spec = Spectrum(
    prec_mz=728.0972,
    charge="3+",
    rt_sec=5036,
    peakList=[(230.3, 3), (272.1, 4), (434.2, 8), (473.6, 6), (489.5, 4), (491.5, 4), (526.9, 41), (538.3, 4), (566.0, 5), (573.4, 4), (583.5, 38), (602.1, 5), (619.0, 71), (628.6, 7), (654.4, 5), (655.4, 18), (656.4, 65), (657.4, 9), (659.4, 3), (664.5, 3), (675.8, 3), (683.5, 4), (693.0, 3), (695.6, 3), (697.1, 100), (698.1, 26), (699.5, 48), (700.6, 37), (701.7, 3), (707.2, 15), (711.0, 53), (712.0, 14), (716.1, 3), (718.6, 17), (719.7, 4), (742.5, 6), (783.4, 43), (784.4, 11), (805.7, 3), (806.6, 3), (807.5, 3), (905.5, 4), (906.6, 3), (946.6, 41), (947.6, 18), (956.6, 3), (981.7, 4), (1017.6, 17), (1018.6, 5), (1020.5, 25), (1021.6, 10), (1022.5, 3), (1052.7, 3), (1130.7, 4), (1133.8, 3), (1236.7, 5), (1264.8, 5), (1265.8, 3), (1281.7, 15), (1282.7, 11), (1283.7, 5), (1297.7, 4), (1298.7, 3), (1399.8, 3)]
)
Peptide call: (tmt)-LTIAAPGQAIAYPISTLPR (prob. 0.99)
Molecular formula: C98[13C]4H169N24[15N]O27
Share of listed intensity explained: 49%
Protein match: DUF3370 domain-containing protein (Synpcc7942_1482, Q31N57)
Location: 341-359
Taxon: Synechococcus elongatus
Measured neutral mass: 2181.270 Da
Residues whose order the peaks leave open: L1-A4, P6-Q8, P13-I14, S15-L17, P18-R19
What each peak is:
* 272.1 = y2+
* 526.9 = b9++
* 566.0 = y10++
* 573.4 = y5+
* 583.5 = b10++
* 619.0 = b11++
* 628.6 = b4+
* 656.4 = y12-H2O++
* 699.5 = b5+
* 742.5 = y14++
* 783.4 = y7+
* 784.4 = y7+ iso1
* 805.7 = b14++
* 946.6 = y8+
* 947.6 = y8+ iso1
* 981.7 = b8+
* 1017.6 = y9+
* 1018.6 = y9+ iso1
* 1052.7 = b9+
* 1130.7 = y10+
* 1236.7 = b11+
* 1399.8 = b12+

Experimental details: This sample is of Synechococcus elongatus PCC 7942 = FACHB-805 origin. The peptides come from proteins digested with trypsin. MS/MS on Orbitrap Fusion Lumos, fragmentation by CID. Expect fragment mass errors of up to 0.5 m/z.